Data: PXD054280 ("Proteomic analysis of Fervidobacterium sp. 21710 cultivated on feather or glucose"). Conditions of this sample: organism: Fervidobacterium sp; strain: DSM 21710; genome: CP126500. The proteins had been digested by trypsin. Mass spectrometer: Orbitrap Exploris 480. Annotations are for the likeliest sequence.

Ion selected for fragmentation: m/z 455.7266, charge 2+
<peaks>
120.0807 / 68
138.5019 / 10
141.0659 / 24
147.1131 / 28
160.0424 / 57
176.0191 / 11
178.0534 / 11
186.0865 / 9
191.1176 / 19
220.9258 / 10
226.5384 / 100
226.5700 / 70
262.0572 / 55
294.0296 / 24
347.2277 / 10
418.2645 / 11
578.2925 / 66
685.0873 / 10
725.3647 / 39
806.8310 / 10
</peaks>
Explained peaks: imm(F) = 120.08; y1 = 147.11; b3 = 186.09; y3 = 347.23; y4 = 418.26; y5 = 578.29; y6 = 725.36
Candidate peptides:
1) GGAFC(+57.02)ASIK (near certain)
Molecular formula: C39H63N11O12S
Intensity explained: 36%
Cleavages seen: 5 of 8
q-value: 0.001
Observed mass: 909.439 Da
Residues whose order the peaks leave open: G1-A3, S7-I8